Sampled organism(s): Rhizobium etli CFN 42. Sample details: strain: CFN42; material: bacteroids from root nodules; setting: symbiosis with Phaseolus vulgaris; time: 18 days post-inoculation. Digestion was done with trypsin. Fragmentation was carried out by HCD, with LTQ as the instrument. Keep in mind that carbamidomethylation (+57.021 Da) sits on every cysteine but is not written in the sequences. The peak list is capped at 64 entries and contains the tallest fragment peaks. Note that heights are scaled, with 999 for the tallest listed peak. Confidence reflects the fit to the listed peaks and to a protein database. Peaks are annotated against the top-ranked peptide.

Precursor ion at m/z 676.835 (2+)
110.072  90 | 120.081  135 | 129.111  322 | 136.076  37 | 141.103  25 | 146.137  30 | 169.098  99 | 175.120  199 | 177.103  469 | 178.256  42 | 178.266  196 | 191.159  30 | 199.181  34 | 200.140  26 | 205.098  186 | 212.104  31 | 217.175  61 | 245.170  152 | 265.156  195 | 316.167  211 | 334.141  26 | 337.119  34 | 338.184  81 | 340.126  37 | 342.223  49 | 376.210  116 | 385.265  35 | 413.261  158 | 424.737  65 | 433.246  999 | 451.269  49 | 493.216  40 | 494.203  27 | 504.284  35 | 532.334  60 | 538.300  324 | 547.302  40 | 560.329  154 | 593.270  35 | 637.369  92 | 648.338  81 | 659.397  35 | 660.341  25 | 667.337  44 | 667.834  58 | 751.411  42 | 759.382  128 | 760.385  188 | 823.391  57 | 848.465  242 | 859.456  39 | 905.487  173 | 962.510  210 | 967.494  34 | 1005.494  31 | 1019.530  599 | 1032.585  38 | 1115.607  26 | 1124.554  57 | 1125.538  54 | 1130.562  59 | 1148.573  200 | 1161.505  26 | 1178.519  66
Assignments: y1 175.12; y2 338.18; y3 451.27; y4 538.30; y5 637.37; y6 751.41; y6^2 376.21; y7 848.47; y7^2 424.74; y8 905.49; y9 962.51; y10 1019.53; y11 1148.57; b2 205.10; b3 334.14; y11-H2O 1130.56; a2 177.10; precursor-H2O^2 667.83; internal PN 212.10; immonium F 120.08; immonium Y 136.08
Sequence: GFEGGGPNVSLYR
Match probability: 99%
Not ruled out: none
PTMs: none
Molecular formula: C60H89N17O19
Monoisotopic mass: 1351.6521 Da
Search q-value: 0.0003
Taxon: Rhizobium etli
Precursor neutral mass: 1351.655 Da